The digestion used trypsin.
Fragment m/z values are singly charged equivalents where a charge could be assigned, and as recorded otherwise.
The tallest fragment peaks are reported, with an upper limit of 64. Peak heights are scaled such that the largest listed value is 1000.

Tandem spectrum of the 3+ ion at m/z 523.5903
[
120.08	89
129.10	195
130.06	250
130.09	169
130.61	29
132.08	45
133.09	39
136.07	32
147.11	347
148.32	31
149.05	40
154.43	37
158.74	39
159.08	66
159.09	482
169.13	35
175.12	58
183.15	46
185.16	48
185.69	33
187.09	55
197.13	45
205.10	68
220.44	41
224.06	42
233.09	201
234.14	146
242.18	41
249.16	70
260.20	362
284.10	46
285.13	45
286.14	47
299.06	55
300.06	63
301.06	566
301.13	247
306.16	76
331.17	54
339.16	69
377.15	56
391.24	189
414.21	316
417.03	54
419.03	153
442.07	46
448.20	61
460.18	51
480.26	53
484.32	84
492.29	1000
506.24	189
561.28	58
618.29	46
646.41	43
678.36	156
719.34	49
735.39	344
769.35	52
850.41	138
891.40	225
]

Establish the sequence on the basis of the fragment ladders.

Neutral mass 1567.749 Da (precursor m/z 523.5903, 3+).

Here is the y series, read from the C-terminus and starting from water plus a proton (19.018):
y1 147.11: +128.09 = K
y2 260.20: +113.09 = L/I
y3 391.24: +131.04 = M
y4 492.29: +101.05 = T
y5 678.36: +186.07 = W
y6 735.39: +57.03 = G
y7 850.41: +115.02 = D
Last y ion to whole peptide (MH+): 718.35 = an unresolved gap

For the b series, read from the N-terminus and start from a proton (1.007):
b? 414.21: +413.20 = an unresolved gap
b? 561.28: +147.07 = F
b? 618.29: +57.01 = G
b? 719.34: +101.05 = T
b? 891.40: +172.06 = perhaps D + G (order unknown)

Reading, N- to C-terminus: <413.20>FGTDGWTMLK (unresolved stretches are given as masses). L is written for L/I.

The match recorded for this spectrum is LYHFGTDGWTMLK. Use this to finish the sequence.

LYH accounts for the 413.20 gap (calc. 413.206).
The peptide's calculated mass is 1567.749 Da.

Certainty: 99%
Marked peaks:
imm F	120.08
y1-H2O	129.10
y1-NH3	130.09
imm Y	136.07
y1	147.11
GT internal	159.08
imm W	159.09
TM-CO internal	205.10
TM internal	233.09
y2-H2O	242.18
a2	249.16
y2	260.20
HF internal	285.13
YH internal	301.13
y5-NH3 2+	331.17
y3	391.24
b3	414.21
YHF internal	448.20
TDGW internal	460.18
y4	492.29
b4	561.28
b5	618.29
y5	678.36
b6	719.34
y6	735.39
y7	850.41
b8	891.40